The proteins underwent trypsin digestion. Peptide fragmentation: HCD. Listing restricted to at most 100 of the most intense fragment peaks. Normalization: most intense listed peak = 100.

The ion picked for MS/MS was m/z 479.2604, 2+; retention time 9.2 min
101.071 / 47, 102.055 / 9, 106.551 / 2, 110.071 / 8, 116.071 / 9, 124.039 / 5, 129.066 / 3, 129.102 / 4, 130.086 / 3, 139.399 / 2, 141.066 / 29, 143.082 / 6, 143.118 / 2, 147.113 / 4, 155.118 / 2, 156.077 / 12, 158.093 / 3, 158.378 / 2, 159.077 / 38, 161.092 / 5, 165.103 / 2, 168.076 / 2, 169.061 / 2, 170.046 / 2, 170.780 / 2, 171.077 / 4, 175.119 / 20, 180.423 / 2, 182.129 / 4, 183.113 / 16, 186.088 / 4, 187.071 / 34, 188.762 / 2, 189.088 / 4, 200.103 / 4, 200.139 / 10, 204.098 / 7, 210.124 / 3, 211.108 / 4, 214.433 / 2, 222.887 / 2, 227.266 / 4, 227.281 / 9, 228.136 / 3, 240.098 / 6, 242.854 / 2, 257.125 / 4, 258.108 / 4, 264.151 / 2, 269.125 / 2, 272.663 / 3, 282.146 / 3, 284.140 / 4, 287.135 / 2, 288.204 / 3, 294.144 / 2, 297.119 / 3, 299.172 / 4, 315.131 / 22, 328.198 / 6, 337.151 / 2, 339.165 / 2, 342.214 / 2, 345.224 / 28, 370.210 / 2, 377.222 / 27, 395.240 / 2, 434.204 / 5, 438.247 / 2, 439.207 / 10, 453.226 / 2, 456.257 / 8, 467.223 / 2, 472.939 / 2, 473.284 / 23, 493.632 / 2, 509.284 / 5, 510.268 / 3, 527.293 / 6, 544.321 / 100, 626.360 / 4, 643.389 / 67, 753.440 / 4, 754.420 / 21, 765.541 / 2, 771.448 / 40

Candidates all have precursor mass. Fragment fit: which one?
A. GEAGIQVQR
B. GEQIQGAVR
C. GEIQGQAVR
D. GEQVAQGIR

(D)
How many b and y ions does each candidate match? 6 for A, 6 for B, 5 for C and 10 for D.

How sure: 0.99
Assignments:
175.119  y(1)
288.204  y(2)
345.224  y(3)
473.284  y(4)
544.321  y(5)
272.663  y(5)^2
643.389  y(6)
771.448  y(7)
187.071  b(2)
315.131  b(3)
158.093  y(1)-17
328.198  y(3)-17
456.257  y(4)-17
527.293  y(5)-17
264.151  y(5)-17^2
626.360  y(6)-17
754.420  y(7)-17
169.061  b(2)-18
297.119  b(3)-18
467.223  b(5)-18
159.077  a(2)
287.135  a(3)
186.088  internal QG
200.103  internal AQ
200.139  internal QV-28
228.136  internal QV
240.098  internal EQ-18
257.125  internal AQG
258.108  internal EQ
299.172  internal QVA
370.210  internal AQGI
101.071  immonium Q
102.055  immonium E